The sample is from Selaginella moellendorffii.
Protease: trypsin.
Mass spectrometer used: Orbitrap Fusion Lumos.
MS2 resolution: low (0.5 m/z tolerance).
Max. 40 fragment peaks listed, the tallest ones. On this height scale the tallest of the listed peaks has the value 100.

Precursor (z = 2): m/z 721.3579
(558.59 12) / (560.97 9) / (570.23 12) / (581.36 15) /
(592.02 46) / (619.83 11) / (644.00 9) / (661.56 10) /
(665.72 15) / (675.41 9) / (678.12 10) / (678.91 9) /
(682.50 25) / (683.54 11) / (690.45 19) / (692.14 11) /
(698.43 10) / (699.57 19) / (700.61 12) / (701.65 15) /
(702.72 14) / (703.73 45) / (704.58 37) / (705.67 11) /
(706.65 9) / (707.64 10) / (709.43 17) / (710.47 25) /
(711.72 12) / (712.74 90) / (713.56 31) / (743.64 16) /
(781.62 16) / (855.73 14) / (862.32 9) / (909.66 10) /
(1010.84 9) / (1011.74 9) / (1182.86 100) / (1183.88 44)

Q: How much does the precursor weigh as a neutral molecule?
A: Mass (neutral) 1440.701 Da, computed as (m/z − 1.00728) × 2.

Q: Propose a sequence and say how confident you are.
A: GFVQTQVTYNER
Probability: 0.99
Also possible: none

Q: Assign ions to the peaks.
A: 581.36 = y4 | 682.50 = y5 | 781.62 = y6 | 909.66 = y7 | 661.56 = b6 | 712.74 = p-H2O^2+ | 683.54 = y5 M+1

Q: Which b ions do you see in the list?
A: b6.

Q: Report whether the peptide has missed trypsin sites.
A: No missed cleavages.